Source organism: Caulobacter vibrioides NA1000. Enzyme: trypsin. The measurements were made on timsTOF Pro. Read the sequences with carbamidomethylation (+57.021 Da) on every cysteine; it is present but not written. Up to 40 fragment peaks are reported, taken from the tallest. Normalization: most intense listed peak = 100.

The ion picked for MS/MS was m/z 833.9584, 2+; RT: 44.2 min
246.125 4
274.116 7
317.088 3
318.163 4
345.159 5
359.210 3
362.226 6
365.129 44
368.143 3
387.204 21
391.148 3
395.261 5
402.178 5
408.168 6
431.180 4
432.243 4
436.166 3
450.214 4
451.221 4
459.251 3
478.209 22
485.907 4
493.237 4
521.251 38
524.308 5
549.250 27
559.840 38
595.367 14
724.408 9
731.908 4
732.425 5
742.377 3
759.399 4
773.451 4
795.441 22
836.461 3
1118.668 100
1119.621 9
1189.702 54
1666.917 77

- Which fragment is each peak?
  y5: 595.367
y6 +E: 724.408
y7 +A: 795.441
y10 +PLL: 1118.668
y10++: 559.840
y11 +A: 1189.702
y13++ +CL: 731.908
b3 +GFC: 365.129
b4 +L: 478.209
b5 +A: 549.250
b7 +PL: 759.399
a4: 450.214
a5: 521.251
parent: 1666.917
internal CLA: 345.159
internal PLLAE: 524.308

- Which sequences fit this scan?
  {"GFCLAPLLAEHLVAR": "99%"}

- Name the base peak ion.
  The ion observed at m/z 1118.668 is y10. It represents the last 10 residues (PLLAEHLVAR), charge 1+.

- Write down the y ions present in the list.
  y5, y6, y7, y10, y11 and y13.